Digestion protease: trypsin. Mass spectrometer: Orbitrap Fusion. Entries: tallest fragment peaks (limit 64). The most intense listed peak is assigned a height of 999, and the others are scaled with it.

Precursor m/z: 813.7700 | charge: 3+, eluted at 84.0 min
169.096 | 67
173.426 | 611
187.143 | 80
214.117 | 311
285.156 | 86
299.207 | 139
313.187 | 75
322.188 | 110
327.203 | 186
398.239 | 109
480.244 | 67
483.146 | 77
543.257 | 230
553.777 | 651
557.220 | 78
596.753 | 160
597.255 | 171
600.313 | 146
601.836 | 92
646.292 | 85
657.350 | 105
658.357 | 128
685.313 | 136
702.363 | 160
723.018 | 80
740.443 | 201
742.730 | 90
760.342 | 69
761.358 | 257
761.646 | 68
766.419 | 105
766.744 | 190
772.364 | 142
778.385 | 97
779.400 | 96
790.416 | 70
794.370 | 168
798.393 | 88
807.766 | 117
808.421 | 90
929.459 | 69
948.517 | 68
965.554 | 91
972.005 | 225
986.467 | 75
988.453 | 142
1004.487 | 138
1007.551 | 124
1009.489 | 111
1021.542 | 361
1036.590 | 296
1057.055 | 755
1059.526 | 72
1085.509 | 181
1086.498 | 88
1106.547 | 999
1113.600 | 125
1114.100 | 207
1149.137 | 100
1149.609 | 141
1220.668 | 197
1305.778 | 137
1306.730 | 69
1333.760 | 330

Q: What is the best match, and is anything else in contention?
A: AAAIAVSRPGAAPSIPSKEEVDRF (very strong, 99%)

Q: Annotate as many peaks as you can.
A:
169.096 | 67 int. AP
173.426 | 611 ?
187.143 | 80 ?
214.117 | 311 b3+
285.156 | 86 ?
299.207 | 139 a4+
313.187 | 75 int. PSK
322.188 | 110 y2+
327.203 | 186 b4+
398.239 | 109 b5+
480.244 | 67 ?
483.146 | 77 ?
543.257 | 230 ?
553.777 | 651 y9++
557.220 | 78 ?
596.753 | 160 ?
597.255 | 171 ?
600.313 | 146 ?
601.836 | 92 b14-H2O++
646.292 | 85 ?
657.350 | 105 ?
658.357 | 128 ?
685.313 | 136 ?
702.363 | 160 y12++
723.018 | 80 ?
740.443 | 201 b8+
742.730 | 90 y21+++
760.342 | 69 ?
761.358 | 257 ?
761.646 | 68 ?
766.419 | 105 y22+++
766.744 | 190 ?
772.364 | 142 ?
778.385 | 97 ?
779.400 | 96 ?
790.416 | 70 ?
794.370 | 168 y6+
798.393 | 88 ?
807.766 | 117 p-H2O+++
808.421 | 90 ?
929.459 | 69 ?
948.517 | 68 b11-NH3+
965.554 | 91 b11+
972.005 | 225 y18++
986.467 | 75 ?
988.453 | 142 ?
1004.487 | 138 ?
1007.551 | 124 ?
1009.489 | 111 y8+
1021.542 | 361 y19++
1036.590 | 296 b12+
1057.055 | 755 y20++
1059.526 | 72 ?
1085.509 | 181 ?
1086.498 | 88 ?
1106.547 | 999 y9+
1113.600 | 125 y21++
1114.100 | 207 y21++ isotope
1149.137 | 100 ?
1149.609 | 141 ?
1220.668 | 197 b14+
1305.778 | 137 ?
1306.730 | 69 ?
1333.760 | 330 b15+